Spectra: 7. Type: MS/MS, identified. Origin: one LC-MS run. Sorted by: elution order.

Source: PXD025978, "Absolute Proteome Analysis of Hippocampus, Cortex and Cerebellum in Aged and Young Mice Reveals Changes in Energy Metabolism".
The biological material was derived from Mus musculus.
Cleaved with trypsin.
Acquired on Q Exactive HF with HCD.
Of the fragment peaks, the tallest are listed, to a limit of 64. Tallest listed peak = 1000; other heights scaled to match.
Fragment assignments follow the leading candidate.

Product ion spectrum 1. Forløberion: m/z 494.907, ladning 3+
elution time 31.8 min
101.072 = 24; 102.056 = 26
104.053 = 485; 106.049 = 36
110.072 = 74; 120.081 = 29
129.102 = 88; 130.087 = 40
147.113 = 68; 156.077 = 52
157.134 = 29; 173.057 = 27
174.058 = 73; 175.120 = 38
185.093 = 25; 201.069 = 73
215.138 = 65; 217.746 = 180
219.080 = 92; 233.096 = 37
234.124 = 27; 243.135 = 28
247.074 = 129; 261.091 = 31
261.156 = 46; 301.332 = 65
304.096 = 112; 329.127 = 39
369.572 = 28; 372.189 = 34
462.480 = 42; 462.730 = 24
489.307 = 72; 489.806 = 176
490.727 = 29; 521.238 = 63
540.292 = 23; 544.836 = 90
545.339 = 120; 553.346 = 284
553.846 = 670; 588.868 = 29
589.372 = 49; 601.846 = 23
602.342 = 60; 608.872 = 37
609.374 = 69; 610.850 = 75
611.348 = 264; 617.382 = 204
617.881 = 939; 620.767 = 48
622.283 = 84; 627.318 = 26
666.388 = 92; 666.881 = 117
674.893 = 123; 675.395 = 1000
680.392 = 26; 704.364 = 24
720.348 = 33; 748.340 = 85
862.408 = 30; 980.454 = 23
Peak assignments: 147.113 = y(1) +K, 261.156 = y(2) +N, 521.238 = y(4) +ME, 622.283 = y(5) +T, 748.340 = b(7), 129.102 = y(1)-H2O, 130.087 = y(1)-NH3, 372.189 = y(3)-H2O, 540.292 = b(5)-H2O, 627.318 = b(6)-H2O, 101.072 = a(1), 720.348 = a(7), 102.056 = Imm-E, 104.053 = Imm-M
Potential peptides:
1. QRVSSSCLTMENK (good)
Modifications: none
Residues the ladder does not order: Q1-C7, M10-E11

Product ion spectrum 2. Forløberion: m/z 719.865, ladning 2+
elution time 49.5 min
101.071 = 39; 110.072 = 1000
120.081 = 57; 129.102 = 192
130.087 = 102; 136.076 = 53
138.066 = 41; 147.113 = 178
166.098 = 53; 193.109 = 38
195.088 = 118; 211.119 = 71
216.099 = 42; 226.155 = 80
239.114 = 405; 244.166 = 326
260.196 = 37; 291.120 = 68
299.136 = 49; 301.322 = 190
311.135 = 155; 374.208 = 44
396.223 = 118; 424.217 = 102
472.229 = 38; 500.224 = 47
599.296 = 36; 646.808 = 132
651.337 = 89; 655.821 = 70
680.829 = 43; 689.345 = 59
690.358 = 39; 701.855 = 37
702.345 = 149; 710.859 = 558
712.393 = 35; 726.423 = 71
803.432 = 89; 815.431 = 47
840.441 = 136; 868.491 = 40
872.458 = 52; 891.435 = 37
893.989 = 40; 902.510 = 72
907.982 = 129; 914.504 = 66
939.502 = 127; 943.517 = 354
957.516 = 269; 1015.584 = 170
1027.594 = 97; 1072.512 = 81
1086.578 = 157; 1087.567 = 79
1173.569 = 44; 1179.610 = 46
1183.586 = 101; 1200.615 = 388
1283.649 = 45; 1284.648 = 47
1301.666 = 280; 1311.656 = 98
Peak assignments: 147.113 = y(1) +K, 840.441 = y(6), 939.502 = y(7) +V, 1086.578 = y(8) +F, 1200.615 = y(9) +N, 1301.666 = y(10) +T, 651.337 = y(10)²⁺, 239.114 = b(2) +HT, 500.224 = b(4) +NF, 599.296 = b(5) +V, 646.808 = b(10)²⁺, 129.102 = y(1)-H2O, 130.087 = y(1)-NH3, 1183.586 = y(9)-NH3, 1283.649 = y(10)-H2O, 1284.648 = y(10)-NH3, 211.119 = a(2), 472.229 = a(4), 710.859 = prec-H2O²⁺, 216.099 = internal TN, 110.072 = Imm-H, 120.081 = Imm-F
Potential peptides:
1. HTNFVEFRNFK (firm)
Modifications: none
Residues the ladder does not order: E6-F10

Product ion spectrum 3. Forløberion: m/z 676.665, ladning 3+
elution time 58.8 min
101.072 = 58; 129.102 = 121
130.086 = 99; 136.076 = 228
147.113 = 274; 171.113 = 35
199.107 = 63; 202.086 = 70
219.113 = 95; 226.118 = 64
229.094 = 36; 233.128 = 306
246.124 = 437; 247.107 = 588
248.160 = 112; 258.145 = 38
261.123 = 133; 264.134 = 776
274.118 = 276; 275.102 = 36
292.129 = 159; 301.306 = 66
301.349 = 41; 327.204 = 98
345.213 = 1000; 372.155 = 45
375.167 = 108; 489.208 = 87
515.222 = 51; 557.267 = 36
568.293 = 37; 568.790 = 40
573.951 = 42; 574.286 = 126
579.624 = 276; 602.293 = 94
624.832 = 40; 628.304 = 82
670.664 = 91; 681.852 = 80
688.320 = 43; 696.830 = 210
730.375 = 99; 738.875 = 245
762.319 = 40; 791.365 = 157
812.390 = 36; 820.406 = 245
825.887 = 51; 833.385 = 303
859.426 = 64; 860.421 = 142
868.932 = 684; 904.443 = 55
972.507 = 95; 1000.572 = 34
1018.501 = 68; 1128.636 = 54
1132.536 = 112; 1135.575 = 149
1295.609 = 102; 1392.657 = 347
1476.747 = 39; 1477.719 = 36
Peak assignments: 147.113 = y(1) +K, 248.160 = y(2) +T, 345.213 = y(3) +P, 574.286 = y(6) +GGD, 859.426 = y(8) +ER, 972.507 = y(9) +L, 1135.575 = y(10) +Y, 568.293 = y(10)²⁺, 624.832 = y(11)²⁺ +L, 681.852 = y(12)²⁺ +N, 1476.747 = y(13) +N, 738.875 = y(13)²⁺, 820.406 = y(14)²⁺ +Y, 868.932 = y(15)²⁺ +P, 579.624 = y(15)³⁺, 292.129 = b(2) +QY, 129.102 = y(1)-H2O, 130.086 = y(1)-NH3, 327.204 = y(3)-H2O, 860.421 = y(15)-NH3²⁺, 274.118 = b(2)-H2O, 275.102 = b(2)-NH3, 372.155 = b(3)-NH3, 762.319 = b(6)-H2O, 833.385 = b(14)-H2O²⁺, 101.072 = a(1), 264.134 = a(2), 670.664 = prec-H2O³⁺, 171.113 = internal PT-CO, 199.107 = internal PT, 229.094 = internal NN, 233.128 = internal YP-CO, 261.123 = internal YP, 375.167 = internal PYN, 489.208 = internal PYNN, 602.293 = internal PYNNL, 136.076 = Imm-Y, 568.790 = y(10)²⁺ iso1
Potential peptides:
1. QYPYNNLYLERGGDPTK (firm)
Modifications: none
Residues the ladder does not order: Q1-Y2, E10-R11, G12-D14

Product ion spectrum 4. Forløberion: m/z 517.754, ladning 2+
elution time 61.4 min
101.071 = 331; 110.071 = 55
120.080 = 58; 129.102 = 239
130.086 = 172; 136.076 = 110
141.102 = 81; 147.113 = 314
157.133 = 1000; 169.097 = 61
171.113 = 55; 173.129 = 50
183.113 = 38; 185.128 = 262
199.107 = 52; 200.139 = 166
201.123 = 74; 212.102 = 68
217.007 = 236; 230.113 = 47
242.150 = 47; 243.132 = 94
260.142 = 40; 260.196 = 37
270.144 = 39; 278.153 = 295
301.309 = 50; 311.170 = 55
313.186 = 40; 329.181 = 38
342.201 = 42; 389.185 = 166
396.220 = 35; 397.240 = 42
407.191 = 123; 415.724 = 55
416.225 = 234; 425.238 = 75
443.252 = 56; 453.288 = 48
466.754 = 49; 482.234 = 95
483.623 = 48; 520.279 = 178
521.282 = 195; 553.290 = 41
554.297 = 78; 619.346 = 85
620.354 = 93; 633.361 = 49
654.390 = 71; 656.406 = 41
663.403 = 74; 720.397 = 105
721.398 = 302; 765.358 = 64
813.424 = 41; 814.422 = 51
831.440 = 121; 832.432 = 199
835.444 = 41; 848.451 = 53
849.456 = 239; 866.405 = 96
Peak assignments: 147.113 = y(1) +K, 260.196 = y(2) +L, 765.358 = y(7), 866.405 = y(8) +T, 482.234 = y(9)²⁺ +P, 169.097 = b(2) +AP, 270.144 = b(3) +T, 129.102 = y(1)-H2O, 130.086 = y(1)-NH3, 141.102 = a(2), 242.150 = a(3)
Potential peptides:
1. APTDCCLALK (good)
Modifications: none
Residues the ladder does not order: D4-A8

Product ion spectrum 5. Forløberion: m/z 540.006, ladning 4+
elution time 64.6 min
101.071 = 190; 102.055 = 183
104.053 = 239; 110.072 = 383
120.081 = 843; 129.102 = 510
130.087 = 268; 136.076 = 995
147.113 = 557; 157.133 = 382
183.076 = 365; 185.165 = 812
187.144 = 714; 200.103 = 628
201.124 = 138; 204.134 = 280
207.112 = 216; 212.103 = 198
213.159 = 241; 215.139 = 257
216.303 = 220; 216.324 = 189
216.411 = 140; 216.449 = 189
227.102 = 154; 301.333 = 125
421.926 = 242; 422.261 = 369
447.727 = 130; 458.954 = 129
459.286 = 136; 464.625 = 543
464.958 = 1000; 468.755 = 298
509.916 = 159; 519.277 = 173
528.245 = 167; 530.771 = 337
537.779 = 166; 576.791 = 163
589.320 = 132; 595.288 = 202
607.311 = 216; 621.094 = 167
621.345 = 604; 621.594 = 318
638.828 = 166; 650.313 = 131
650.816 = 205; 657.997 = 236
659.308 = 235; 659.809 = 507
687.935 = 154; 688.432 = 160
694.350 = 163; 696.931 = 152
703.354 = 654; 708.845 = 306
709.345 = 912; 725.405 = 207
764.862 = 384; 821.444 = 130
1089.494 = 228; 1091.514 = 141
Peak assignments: 147.113 = y(1) +K, 725.405 = y(6), 468.755 = y(8)²⁺ +PN, 519.277 = y(9)²⁺ +T, 576.791 = y(10)²⁺ +D, 129.102 = y(1)-H2O, 130.087 = y(1)-NH3, 821.444 = y(7)-H2O, 207.112 = a(2), 102.055 = Imm-E, 110.072 = Imm-H, 120.081 = Imm-F, 136.076 = Imm-Y
Potential peptides:
1. AYSPEFYFDTPNPTRSHK (good)
Modifications: none
Residues the ladder does not order: A1-F8, P11-N12, P13-H17

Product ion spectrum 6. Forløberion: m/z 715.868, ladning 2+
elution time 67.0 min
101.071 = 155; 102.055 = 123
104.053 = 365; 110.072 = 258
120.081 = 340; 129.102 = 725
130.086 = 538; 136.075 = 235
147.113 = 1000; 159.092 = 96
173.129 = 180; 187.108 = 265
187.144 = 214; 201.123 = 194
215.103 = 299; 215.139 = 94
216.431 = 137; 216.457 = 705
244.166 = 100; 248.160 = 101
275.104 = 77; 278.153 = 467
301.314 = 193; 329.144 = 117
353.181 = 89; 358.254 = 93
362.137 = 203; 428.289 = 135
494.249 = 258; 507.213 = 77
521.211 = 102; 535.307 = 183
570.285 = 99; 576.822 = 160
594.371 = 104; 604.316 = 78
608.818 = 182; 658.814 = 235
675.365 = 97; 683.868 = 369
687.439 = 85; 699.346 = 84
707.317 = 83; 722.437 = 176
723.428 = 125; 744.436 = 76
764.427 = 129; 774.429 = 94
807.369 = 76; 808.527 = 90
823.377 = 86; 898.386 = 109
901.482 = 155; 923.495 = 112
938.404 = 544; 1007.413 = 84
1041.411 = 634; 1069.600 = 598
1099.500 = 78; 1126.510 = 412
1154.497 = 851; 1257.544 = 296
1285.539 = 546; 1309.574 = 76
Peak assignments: 147.113 = y(1) +K, 744.436 = y(6), 1069.600 = y(9) +PEV, 535.307 = y(9)²⁺, 608.818 = y(10)²⁺ +M(ox), 215.103 = b(2) +DV, 362.137 = b(3) +M(ox), 129.102 = y(1)-H2O, 130.086 = y(1)-NH3, 576.822 = y(10)-CH4SO²⁺, 187.108 = a(2), 683.868 = prec-CH4SO²⁺, 102.055 = Imm-E, 104.053 = Imm-M
Potential peptides:
1. DVM(ox)PEVNRVLDK (good)
Modifications: oxidation on M3
Residues the ladder does not order: D1-V2, P4-V6, N7-D11
Another precursor seems to contribute: DVYRGMTDCLMK, charge 2, m/z 716.33; its peaks: 278.153 = y(2), 494.249 = y(4), 823.377 = b(7), 898.386 = y(8), 938.404 = b(8), 1041.411 = b(9), 1154.497 = b(10), 1285.539 = b(11)

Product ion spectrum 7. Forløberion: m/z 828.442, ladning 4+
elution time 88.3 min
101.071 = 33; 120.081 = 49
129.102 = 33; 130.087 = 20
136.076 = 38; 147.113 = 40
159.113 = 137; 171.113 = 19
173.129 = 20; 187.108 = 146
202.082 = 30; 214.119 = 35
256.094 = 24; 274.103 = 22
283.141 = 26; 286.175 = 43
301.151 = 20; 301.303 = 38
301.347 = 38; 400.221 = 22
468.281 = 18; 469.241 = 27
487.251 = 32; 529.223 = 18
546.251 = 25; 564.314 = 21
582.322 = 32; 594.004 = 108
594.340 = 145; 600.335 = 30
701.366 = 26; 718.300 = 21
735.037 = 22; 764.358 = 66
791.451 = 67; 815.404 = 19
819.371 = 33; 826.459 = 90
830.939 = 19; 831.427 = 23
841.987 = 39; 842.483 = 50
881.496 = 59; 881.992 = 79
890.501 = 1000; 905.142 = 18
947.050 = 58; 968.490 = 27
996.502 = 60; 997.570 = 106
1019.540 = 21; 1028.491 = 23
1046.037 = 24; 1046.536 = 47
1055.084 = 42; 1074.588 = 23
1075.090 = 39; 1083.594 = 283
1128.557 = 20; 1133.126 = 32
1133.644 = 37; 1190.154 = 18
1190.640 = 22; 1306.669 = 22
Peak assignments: 147.113 = y(1) +K, 791.451 = y(14)²⁺, 890.501 = y(16)²⁺ +PT, 594.004 = y(16)³⁺, 947.050 = y(17)²⁺ +L, 997.570 = y(18)²⁺ +T, 1055.084 = y(19)²⁺ +D, 1083.594 = y(20)²⁺ +G, 1133.126 = y(21)²⁺ +V, 1190.154 = y(22)²⁺ +N, 187.108 = b(2) +SV, 286.175 = b(3) +V, 400.221 = b(4) +N, 487.251 = b(5) +S, 600.335 = b(6) +I, 129.102 = y(1)-H2O, 130.087 = y(1)-NH3, 881.496 = y(16)-H2O²⁺, 881.992 = y(16)-NH3²⁺, 1074.588 = y(20)-H2O²⁺, 469.241 = b(5)-H2O, 582.322 = b(6)-H2O, 1128.557 = b(12)-NH3, 159.113 = a(2), 202.082 = internal NS, 214.119 = internal VN, 256.094 = internal GDT-H2O, 274.103 = internal GDT, 283.141 = internal VNS-H2O, 301.151 = internal VNS, 101.071 = Imm-Q, 594.340 = y(16)³⁺ iso1, 1075.090 = y(20)-H2O²⁺ iso1
Potential peptides:
1. SVVNSITGSSNVGDTLPTGQLSNIPWRRAGVK (good)
Modifications: none
Residues the ladder does not order: S1-V2, T7-S10, P17-T18, G19-V31